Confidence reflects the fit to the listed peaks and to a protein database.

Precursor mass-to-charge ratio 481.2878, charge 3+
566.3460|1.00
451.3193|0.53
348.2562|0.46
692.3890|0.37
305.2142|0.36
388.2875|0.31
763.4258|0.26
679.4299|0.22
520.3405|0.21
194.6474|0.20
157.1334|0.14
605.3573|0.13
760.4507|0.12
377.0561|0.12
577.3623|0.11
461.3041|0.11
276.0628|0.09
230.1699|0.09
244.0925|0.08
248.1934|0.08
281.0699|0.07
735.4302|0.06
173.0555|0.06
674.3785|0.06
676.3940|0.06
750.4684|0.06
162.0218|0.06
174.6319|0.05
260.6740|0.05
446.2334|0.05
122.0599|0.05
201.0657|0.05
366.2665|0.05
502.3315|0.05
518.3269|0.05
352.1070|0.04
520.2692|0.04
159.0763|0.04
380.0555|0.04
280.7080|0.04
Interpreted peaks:
- 173.0555: internal GD
- 244.0925: internal GDA
- 260.6740: b2^2
- 305.2142: whole tag
- 451.3193: y1
- 502.3315: b2-H2O
- 520.3405: b2
- 566.3460: y2
- 577.3623: b3
- 605.3573: internal K[+304.2071]GD
- 674.3785: b4-H2O
- 676.3940: internal K[+304.2071]GDA
- 679.4299: y3
- 692.3890: b4
- 735.4302: a5
- 750.4684: y4
- 763.4258: b5
Proposed sequence: SK[+304.2071]GDALDK[+304.2071] - 0.99
PTMs: a TMTpro tag on K2 and a TMTpro tag on K8; Formula: C50[13C]14H110N12[15N]4O20; Theoretical neutral mass: 1440.8433 Da; Precursor mass error: -1.2 ppm; Bonds covered: 6 of 7; Organism: Rattus norvegicus; Measured neutral mass: 1440.842 Da; Order not fixed by the main ion series: S1-K2

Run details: Source species: Rattus norvegicus. Proteins were subjected to digestion with trypsin. Instrument: Q Exactive HF.